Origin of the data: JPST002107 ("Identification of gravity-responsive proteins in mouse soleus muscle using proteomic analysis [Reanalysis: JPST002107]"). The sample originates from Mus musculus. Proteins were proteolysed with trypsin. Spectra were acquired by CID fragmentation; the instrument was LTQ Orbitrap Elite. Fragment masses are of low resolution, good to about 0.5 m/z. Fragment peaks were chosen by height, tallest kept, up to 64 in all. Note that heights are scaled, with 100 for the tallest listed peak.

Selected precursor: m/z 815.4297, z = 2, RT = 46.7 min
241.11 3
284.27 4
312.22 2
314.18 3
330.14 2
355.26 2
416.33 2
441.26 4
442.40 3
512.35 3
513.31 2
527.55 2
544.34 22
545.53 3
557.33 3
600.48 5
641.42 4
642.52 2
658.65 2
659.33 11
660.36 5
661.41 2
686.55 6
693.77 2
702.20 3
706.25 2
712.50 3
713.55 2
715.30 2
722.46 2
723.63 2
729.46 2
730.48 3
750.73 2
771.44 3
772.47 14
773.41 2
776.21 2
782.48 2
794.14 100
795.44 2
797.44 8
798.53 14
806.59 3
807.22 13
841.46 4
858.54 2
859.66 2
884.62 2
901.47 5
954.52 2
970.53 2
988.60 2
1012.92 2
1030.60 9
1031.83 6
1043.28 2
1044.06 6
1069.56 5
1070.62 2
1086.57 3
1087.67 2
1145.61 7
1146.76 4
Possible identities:
- IAEK[Carbamyl]DEEIDQLKR, more likely than not
- [Carbamyl]-IAEKDEEIDQLKR, less likely
Peak annotations under the best match:
  314.18 b3
  416.33 y3
  544.34 y4
  545.53 y4 M+1
  641.42 y5-18
  642.52 y5-18 M+1
  659.33 y5
  660.36 y5 M+1
  729.46 b6
  772.47 y6
  773.41 y6 M+1
  806.59 p-18^2+
  841.46 b7-17
  901.47 y7
  1030.60 y8
  1069.56 b9-17
  1070.62 b9-17 M+1
  1086.57 b9
  1087.67 b9 M+1
  1145.61 y9
  1146.76 y9 M+1